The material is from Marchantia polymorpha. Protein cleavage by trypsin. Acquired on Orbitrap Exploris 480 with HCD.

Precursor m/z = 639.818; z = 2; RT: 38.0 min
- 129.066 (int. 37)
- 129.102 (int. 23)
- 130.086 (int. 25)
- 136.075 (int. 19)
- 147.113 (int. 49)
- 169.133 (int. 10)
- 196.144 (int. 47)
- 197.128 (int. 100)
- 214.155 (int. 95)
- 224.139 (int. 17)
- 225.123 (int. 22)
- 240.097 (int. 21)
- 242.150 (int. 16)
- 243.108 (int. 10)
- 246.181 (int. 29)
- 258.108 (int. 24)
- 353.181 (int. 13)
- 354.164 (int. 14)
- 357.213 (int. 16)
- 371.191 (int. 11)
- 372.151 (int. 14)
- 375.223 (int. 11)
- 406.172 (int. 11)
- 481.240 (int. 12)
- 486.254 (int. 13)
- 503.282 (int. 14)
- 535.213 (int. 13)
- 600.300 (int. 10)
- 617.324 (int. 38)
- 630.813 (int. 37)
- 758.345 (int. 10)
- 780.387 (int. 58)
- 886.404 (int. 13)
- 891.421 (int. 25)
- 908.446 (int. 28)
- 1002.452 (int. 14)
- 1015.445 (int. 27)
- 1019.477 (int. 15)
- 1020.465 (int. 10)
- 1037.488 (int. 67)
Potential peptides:
- QIEQYNQEVK | 0.99
Explained intensity: 80% | Bonds covered: 8 of 9 | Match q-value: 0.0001 | Protein match: ATP synthase subunit alpha, chloroplastic (atpA, P06283) | Residues: 16-25 | Observed mass: 1277.621 Da | Stretches of unproven order: Q1-I2
Assigned peaks: y1-H2O (129.102); y1-NH3 (130.086); Imm-Y (136.075); y1 (147.113); a2 (214.155); b2-H2O (224.139); b2-NH3 (225.123); int(EQ-H2O) (240.097); b2 (242.150); int(NQ) (243.108); y2 (246.181); int(EQ) (258.108); b3-H2O (353.181); b3-NH3 (354.164); y3-H2O (357.213); b3 (371.191); int(NQE) (372.151); y3 (375.223); int(QYN) (406.172); b4-H2O (481.240); y4-NH3 (486.254); y4 (503.282); int(EQYN) (535.213); y5-NH3 (600.300); y5 (617.324); precursor-H2O^2 (630.813); b6-H2O (758.345); y6 (780.387); b7-H2O (886.404); y7-NH3 (891.421); y7 (908.446); b8-H2O (1015.445); y8-H2O (1019.477); y8-NH3 (1020.465); y8 (1037.488)